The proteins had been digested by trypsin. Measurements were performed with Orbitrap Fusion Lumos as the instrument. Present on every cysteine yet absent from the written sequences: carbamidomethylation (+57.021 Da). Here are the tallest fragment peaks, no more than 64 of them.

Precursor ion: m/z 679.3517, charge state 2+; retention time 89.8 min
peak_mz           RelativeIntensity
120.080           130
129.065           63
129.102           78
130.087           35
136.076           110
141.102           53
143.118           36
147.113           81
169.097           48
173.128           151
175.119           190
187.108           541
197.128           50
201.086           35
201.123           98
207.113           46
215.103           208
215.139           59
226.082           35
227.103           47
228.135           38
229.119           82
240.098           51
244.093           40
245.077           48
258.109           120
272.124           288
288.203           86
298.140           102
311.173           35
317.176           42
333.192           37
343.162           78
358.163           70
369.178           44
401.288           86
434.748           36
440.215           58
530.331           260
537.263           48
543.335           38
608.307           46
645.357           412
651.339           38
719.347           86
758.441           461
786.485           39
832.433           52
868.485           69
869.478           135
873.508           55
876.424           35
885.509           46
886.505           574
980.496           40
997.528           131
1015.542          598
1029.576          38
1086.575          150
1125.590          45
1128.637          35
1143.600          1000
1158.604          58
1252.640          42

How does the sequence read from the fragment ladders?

With m/z 679.3517 and charge 2+, the precursor has a neutral mass of 1356.689 Da.

Series: y; read from: C-terminus; start: water plus a proton (19.018):
y1 175.119: +156.101 = R
y2 288.203: +113.084 = L/I
y3 401.288: +113.085 = L/I
y4 530.331: +129.043 = E
y5 645.357: +115.026 = D
y6 758.441: +113.084 = L/I
y7 886.505: +128.064 = Q
y8 1015.542: +129.037 = E
y9 1086.575: +71.033 = A
y10 1143.600: +57.025 = G
Subtract the last y ion from the whole peptide (MH+): 214.10 = a gap, perhaps D + V

b series (read from the N-terminus; start 1.007, a proton):
b2 215.103: +214.096 = a gap, perhaps D + V
b3 272.124: +57.021 = G
b4 343.162: +71.038 = A

Together the steps give <gap 214.096>GAEQLDELLR, with each open stretch written as its mass. Leu and Ile weigh the same, so both are written L.

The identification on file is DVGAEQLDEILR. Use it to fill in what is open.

- DV: calculated 214.095, observed 214.096
Peptide mass: 1356.689 Da (calculated).

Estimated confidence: 99%
Peak labels: 1143.600 -> y10; 1015.542 -> y8; 886.505 -> y7; 187.108 -> a2; 758.441 -> y6; 645.357 -> y5; 272.124 -> b3; 530.331 -> y4; 215.103 -> b2; 175.119 -> y1; 1086.575 -> y9; 869.478 -> y7-NH3; 997.528 -> y8-H2O; 258.109 -> internal EQ; 201.123 -> internal LD-CO; 401.288 -> y3; 288.203 -> y2; 229.119 -> internal LD; 343.162 -> b4; 358.163 -> internal LDE; 868.485 -> y7-H2O; 129.065 -> internal GA; 240.098 -> internal EQ-H2O; 245.077 -> internal DE; 1125.590 -> y10-H2O; 228.135 -> internal VGA; 434.748 -> y7-H2O++; 201.086 -> internal AE